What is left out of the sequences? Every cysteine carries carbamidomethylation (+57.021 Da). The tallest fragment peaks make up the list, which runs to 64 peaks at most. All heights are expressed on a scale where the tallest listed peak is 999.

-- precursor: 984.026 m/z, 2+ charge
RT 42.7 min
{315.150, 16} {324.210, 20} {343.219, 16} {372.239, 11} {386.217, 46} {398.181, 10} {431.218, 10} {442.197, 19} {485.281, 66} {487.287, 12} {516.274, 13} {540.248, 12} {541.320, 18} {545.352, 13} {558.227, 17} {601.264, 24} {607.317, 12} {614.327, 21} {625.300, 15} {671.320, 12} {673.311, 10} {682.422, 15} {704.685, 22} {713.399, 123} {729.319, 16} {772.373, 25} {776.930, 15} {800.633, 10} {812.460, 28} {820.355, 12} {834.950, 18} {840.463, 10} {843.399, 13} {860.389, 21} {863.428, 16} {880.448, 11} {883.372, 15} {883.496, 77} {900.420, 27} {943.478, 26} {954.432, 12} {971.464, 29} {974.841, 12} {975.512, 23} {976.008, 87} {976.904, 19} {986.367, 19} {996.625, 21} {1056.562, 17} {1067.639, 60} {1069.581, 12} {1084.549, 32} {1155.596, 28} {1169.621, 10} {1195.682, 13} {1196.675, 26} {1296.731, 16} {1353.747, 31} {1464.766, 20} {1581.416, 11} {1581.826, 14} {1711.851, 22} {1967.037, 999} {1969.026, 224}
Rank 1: WIDQGATQAIAVVEVPNR
Certainty: very strong
PTMs: none
Theoretical neutral mass: 1966.0272 Da
Intensity explained: 65%
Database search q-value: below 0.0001
Protein: DUF2797 domain-containing protein (SAMN05444388_101198, A0A1M6RII5)
Observed mass: 1966.037 Da
Ion assignments:
386.217 → y3+
485.281 → y4+
614.327 → y5+
713.399 → y6+
812.460 → y7+
883.496 → y8+
1067.639 → y10+
1195.682 → y11+
1296.731 → y12+
776.930 → y15++
671.320 → b6+
772.373 → b7+
900.420 → b8+
971.464 → b9+
1084.549 → b10+
1155.596 → b11+
1353.747 → b13+
1581.826 → b15+
954.432 → b9-NH3+
1464.766 → b14-H2O+
975.512 → precursor-NH3++
1967.037 → precursor+

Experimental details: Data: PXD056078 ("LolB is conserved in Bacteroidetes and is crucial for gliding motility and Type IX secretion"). Material from Flavobacterium johnsoniae was analysed. The digest was prepared with trypsin. The mass spectrometer was timsTOF Pro.